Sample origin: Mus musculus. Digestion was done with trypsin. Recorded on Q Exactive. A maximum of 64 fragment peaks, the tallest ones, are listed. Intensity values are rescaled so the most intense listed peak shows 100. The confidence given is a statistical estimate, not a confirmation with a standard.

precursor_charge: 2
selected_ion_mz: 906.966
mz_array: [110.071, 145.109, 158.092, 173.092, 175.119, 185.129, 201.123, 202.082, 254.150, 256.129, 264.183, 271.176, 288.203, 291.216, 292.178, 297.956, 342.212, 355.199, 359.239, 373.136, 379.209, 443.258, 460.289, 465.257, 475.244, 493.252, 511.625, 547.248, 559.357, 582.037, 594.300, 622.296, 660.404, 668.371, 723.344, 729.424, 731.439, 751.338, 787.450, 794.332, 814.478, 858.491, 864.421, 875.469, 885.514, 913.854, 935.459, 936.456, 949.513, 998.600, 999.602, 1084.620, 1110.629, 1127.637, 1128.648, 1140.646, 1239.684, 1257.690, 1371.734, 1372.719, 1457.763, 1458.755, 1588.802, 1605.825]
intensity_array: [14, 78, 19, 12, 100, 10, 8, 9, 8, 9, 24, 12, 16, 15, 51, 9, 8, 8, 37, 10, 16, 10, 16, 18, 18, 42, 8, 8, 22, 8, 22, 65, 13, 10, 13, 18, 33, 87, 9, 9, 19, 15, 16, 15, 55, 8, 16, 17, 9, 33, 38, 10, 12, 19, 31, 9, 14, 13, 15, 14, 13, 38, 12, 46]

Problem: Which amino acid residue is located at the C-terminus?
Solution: It is arginine (R).

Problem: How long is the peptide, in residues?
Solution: Residues: 15.

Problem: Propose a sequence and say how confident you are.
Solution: (itraq4)-FSNEEIAM(ox)ATVTALR [0.99]

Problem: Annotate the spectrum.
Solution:
175.119,y1+
751.338,b5+
145.109,whole tag
622.296,b4+
885.514,y9-CH4SO+
292.178,b1+
493.252,b3+
999.602,y10-CH4SO+ isotope
359.239,y3+
998.600,y10-CH4SO+
731.439,y7+
264.183,a1+
594.300,a4+
559.357,y5+
814.478,y8-CH4SO+
158.092,y1-NH3+
1127.637,y11-CH4SO+
475.244,b3-H2O+
465.257,a3+
936.456,b7+ isotope
864.421,b6+
288.203,y2+
460.289,y4+
379.209,b2+
935.459,b7+
1457.763,y14-CH4SO+
723.344,a5+
660.404,y6+
271.176,y2-NH3+
173.092,int AT
373.136,int NEE
185.129,int IA
443.258,y4-NH3+
202.082,int SN
949.513,y9+
342.212,y3-NH3+
201.123,int TV

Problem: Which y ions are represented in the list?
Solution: y1, y2, y3, y4, y5, y6, y7 and y9.

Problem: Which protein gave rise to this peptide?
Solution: Fructose-bisphosphate aldolase A (Aldoa, P05064), residues 244 to 258; the same sequence is also encoded elsewhere (other genes: 1).

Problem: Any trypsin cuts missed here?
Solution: Missed sites: 0.